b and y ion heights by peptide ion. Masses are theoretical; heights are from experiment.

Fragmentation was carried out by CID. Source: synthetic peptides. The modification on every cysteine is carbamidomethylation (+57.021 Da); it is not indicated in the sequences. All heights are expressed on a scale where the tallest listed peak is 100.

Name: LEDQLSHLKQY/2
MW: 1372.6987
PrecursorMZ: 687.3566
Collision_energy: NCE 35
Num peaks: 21
243.134 7 b2
310.140 17 y2
358.161 8 b3
438.235 20 y3
444.751 1 y7++
468.743 1 b8++
486.219 7 b4
508.780 8 y8++
532.790 15 b9++
551.319 13 y4
566.293 42 y9++
596.820 100 b10++
599.304 9 b5
630.815 8 y10++
775.410 26 y6
823.394 18 b7
888.494 9 y7
936.479 46 b8
1016.552 5 y8
1064.573 65 b9
1131.579 9 y9

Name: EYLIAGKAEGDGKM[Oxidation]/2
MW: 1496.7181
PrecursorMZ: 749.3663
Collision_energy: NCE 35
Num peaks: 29
293.113 22 b2
294.148 4 y2
351.170 22 y3
388.221 20 b7++
406.197 31 b3
466.197 4 y4
490.229 8 y10++
519.281 12 b4
523.218 22 y5
546.771 18 y11++
590.318 10 b5
602.796 27 b12++
647.340 6 b6
652.261 12 y6
666.843 14 b13++
684.845 31 y13++
723.298 35 y7
775.435 4 b7
846.472 14 b8
851.393 10 y8
908.414 67 y9
975.515 29 b9
979.451 100 y10
1032.536 6 b10
1092.535 31 y11
1147.563 41 b11
1204.584 6 b12
1205.620 10 y12
1332.679 18 b13

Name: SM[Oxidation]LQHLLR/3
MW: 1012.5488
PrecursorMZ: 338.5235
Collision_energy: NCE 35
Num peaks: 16
175.119 21 y1
201.147 5 y3++
235.075 13 b2
269.677 9 y4++
288.203 8 y2
307.142 9 b5++
333.706 9 y5++
348.159 2 b3
363.684 2 b6++
390.248 100 y6++
401.287 9 y3
420.226 2 b7++
463.766 17 y7++
476.217 3 b4
538.346 7 y4
613.276 1 b5

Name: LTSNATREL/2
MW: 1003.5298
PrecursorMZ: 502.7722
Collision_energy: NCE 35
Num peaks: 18
215.139 25 b2
261.145 3 y2
302.171 1 b3
372.704 3 b7++
395.706 15 y7++
416.214 9 b4
417.246 17 y3
437.225 41 b8++
446.230 13 y8++
487.251 15 b5
518.293 44 y4
588.299 1 b6
589.330 20 y5
703.373 19 y6
744.400 21 b7
790.405 100 y7
873.442 15 b8
891.453 9 y8

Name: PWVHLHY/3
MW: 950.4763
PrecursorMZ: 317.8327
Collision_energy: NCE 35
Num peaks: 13
182.081 46 y1
216.616 1 y3++
260.637 25 b4++
284.139 13 b2
285.145 8 y4++
334.679 15 y5++
383.208 5 b3
385.708 100 b6++
427.719 56 y6++
432.224 22 y3
520.267 5 b4
569.283 13 y4
633.351 8 b5

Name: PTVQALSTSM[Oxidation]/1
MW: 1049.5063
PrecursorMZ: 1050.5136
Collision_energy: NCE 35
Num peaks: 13
354.133 2 y3
426.235 18 b4
441.165 3 y4
497.272 32 b5
554.249 8 y5
610.356 100 b6
625.286 18 y6
697.388 50 b7
753.345 20 y7
798.436 26 b8
852.413 8 y8
885.468 44 b9
953.461 3 y9

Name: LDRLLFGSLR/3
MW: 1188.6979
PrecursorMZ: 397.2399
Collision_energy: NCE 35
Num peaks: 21
175.119 1 y1
188.121 1 y3++
216.632 5 y4++
229.118 2 b2
249.655 2 b4++
288.203 6 y2
290.166 84 y5++
306.197 38 b5++
346.708 2 y6++
375.235 16 y3
379.732 39 b6++
385.219 5 b3
408.242 4 b7++
432.257 100 y4
451.758 1 b8++
481.301 7 y8++
498.303 17 b4
538.814 14 y9++
579.325 58 y5
611.388 51 b5
758.456 4 b6

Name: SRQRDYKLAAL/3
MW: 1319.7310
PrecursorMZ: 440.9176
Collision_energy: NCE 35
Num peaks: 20
132.102 8 y1
203.139 12 y2
244.140 4 b2
264.654 4 b4++
274.176 14 y3
322.167 39 b5++
372.199 2 b3
387.260 8 y4
397.226 55 y7++
403.699 82 b6++
467.746 24 b7++
515.355 29 y5
524.288 22 b8++
528.300 2 b4
539.306 37 y9++
559.807 84 b9++
595.325 100 b10++
617.357 2 y10++
643.327 12 b5
678.419 6 y6

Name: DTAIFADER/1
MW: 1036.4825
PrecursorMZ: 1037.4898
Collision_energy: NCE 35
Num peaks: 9
304.162 13 y2
401.203 2 b4
548.271 1 b5
619.309 2 b6
637.294 2 y5
750.378 3 y6
821.415 3 y7
863.378 2 b8
922.463 100 y8

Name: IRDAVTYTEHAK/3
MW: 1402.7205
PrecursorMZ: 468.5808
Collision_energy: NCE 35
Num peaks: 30
135.600 6 b2++
147.113 5 y1
218.150 6 y2
228.632 3 b4++
242.629 5 y4++
270.192 3 b2
278.166 5 b5++
293.153 16 y5++
328.690 30 b6++
355.209 14 y3
374.685 44 y6++
385.219 14 b3
410.222 13 b7++
425.209 83 y7++
456.257 49 b4
460.745 6 b8++
484.251 27 y4
510.261 13 y9++
525.267 11 b9++
555.325 84 b5
567.775 25 y10++
585.299 100 y5
593.796 14 b10++
629.315 73 b11++
645.826 5 y11++
656.373 52 b6
748.362 62 y6
819.436 11 b7
849.410 21 y7
1049.526 3 b9

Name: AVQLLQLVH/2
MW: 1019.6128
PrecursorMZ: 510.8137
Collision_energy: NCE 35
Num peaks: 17
156.077 6 y1
171.113 6 b2
255.145 13 y2
299.171 31 b3
305.190 1 y5++
368.229 26 y3
412.255 28 b4
425.761 100 y7++
475.295 4 y8++
496.288 52 y4
525.340 30 b5
609.372 48 y5
653.398 15 b6
722.456 48 y6
766.482 18 b7
850.515 26 y7
865.551 17 b8

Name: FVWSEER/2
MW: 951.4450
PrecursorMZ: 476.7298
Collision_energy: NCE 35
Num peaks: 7
247.144 25 b2
304.162 3 y2
353.661 9 y5++
433.223 9 b3
520.255 15 b4
706.315 100 y5
805.384 1 y6

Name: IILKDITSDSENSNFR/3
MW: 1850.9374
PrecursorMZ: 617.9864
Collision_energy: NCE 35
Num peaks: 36
227.175 20 b2
319.156 4 y5++
322.187 13 y2
340.259 4 b3
383.678 3 y6++
399.260 5 b7++
427.194 13 y7++
436.230 21 y3
442.776 3 b8++
468.354 3 b4
484.707 8 y8++
500.290 21 b9++
523.262 37 y4
528.223 15 y9++
543.806 38 b10++
578.747 11 y10++
583.381 2 b5
608.327 40 b11++
635.289 1 y11++
637.305 78 y5
665.348 28 b12++
696.465 18 b6
708.864 23 b13++
756.850 17 y13++
766.348 34 y6
797.513 25 b7
813.392 100 y14++
839.420 13 b15++
853.380 14 y7
869.934 6 y15++
884.545 11 b8
968.407 4 y8
999.572 17 b9
1055.439 2 y9
1086.604 7 b10
1215.647 5 b11

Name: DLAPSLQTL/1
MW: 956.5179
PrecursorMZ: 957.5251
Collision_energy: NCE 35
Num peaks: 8
361.208 2 y3
474.292 1 y4
561.324 1 y5
597.324 12 b6
658.377 100 y6
725.383 22 b7
729.414 24 y7
826.430 27 b8